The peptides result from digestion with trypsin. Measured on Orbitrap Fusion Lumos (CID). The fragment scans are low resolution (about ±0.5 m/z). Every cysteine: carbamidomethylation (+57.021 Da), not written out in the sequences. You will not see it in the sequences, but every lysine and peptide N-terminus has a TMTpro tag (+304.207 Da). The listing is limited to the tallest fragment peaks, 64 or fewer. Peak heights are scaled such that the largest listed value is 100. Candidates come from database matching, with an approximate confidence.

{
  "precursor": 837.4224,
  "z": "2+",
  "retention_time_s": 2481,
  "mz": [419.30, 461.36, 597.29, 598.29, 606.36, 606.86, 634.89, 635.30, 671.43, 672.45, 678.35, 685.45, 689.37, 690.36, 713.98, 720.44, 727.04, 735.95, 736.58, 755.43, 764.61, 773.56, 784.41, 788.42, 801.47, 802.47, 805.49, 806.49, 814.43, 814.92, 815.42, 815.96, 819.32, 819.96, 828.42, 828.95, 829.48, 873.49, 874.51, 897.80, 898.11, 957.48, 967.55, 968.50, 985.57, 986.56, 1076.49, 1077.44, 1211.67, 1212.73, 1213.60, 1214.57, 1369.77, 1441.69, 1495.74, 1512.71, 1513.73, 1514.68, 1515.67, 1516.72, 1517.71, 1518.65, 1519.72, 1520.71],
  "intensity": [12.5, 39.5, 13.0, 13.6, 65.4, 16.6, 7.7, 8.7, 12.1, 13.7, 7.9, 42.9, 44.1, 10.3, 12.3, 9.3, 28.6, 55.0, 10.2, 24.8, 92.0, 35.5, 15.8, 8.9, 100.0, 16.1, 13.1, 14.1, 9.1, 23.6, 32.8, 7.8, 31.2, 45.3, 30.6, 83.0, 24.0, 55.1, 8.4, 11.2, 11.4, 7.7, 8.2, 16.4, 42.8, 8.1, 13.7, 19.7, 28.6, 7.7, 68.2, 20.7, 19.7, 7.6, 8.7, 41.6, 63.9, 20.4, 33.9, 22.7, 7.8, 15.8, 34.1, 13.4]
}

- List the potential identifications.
  RPGGEPSPEGTTGQ (almost certain, 99%)

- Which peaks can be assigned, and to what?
  b1+ 461.36
b9++ 606.36
b10++ 634.89
y7-H2O+ 671.43
b4+ 672.45
b11++ 685.45
y7+ 689.37
y7+ iso1 690.36
b12++ 735.95
b13++ 764.61
b5-NH3+ 784.41
b5+ 801.47
b5+ iso1 802.47
prec-H2O++ 828.42
y9+ 873.49
y9+ iso1 874.51
a7+ 957.48
b7-H2O+ 967.55
b7-NH3+ 968.50
b7+ 985.57
b7+ iso1 986.56
b9+ 1211.67
b9+ iso1 1212.73
y13+ 1213.60
y13+ iso1 1214.57
b11+ 1369.77